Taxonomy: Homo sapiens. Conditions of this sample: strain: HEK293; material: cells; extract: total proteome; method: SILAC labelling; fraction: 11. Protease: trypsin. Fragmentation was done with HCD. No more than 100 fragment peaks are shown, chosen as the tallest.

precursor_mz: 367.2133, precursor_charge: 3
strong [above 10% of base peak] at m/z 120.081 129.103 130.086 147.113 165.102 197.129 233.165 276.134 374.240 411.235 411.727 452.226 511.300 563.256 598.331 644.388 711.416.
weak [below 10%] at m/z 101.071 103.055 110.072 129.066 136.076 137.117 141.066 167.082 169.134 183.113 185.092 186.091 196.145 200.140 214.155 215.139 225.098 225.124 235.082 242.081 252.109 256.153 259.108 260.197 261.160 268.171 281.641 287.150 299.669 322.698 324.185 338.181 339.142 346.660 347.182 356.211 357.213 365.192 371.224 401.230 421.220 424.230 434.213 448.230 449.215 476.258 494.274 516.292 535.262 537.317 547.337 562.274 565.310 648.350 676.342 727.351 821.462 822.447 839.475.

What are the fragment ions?
120.081 -> Imm-F, 711.416 -> y(6)+, 598.331 -> y(5)+, 452.226 -> int. LSHN, 276.134 -> int. FQ, 411.727 -> y(7)-NH3++, 147.113 -> y(1)+, 374.240 -> y(3)+, 129.103 -> y(1)-H2O+, 130.086 -> y(1)-NH3+, 233.165 -> a(2)+, 511.300 -> y(4)+, 411.235 -> y(7)-H2O++, 110.072 -> Imm-H, 339.142 -> int. SHN, 225.098 -> int. SH, 822.447 -> y(7)-NH3+, 252.109 -> int. HN, 338.181 -> int. LSH, 260.197 -> y(2)+, 365.192 -> int. HNI, 357.213 -> y(3)-NH3+, 839.475 -> y(7)+, 101.071 -> Imm-Q, 299.669 -> y(5)++, 256.153 -> y(4)++, 821.462 -> y(7)-H2O+, 356.211 -> y(6)++, 261.160 -> b(2)+, 494.274 -> y(4)-NH3+

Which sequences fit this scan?
IFQLSHNIK
P(correct): 99%
Other contenders: -

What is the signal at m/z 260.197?
The peak at m/z 260.197 is y(2)+: the last 2 residues (IK), charge 1+.

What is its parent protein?
Ubiquitin carboxyl-terminal hydrolase 37 (USP37, Q86T82), residues 50 to 58.

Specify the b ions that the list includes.
b2.